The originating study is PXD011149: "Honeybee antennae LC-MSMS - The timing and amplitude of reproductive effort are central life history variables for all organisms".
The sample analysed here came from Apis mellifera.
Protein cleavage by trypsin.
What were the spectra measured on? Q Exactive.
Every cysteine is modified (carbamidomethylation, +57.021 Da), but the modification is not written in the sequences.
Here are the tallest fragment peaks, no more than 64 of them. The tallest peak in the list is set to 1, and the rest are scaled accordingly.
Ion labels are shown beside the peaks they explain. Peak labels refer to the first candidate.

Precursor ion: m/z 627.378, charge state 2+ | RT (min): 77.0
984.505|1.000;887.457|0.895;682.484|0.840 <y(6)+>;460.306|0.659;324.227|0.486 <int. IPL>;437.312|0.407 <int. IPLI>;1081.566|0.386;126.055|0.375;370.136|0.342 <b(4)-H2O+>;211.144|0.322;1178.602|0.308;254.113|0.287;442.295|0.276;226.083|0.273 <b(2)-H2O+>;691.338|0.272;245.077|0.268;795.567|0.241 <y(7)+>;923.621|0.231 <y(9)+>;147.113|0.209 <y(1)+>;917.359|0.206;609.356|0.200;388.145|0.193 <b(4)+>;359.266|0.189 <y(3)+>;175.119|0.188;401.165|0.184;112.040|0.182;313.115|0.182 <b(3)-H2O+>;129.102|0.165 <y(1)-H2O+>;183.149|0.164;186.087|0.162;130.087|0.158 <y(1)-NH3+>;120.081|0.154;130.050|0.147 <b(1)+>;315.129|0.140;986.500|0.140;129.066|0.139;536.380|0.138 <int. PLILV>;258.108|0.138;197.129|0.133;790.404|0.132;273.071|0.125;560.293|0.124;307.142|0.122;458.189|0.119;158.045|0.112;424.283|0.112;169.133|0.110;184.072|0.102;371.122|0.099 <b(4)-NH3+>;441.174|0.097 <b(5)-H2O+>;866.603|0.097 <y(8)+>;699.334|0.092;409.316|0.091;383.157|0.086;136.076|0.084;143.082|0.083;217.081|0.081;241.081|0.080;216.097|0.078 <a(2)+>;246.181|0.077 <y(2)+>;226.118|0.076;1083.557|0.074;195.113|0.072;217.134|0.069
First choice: (+42.01)-SNSGAIPLILVK
How sure: 0.99
Lower-ranked matches: -
Share of listed intensity explained: 34%
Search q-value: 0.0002
Neutral mass: 1252.741 Da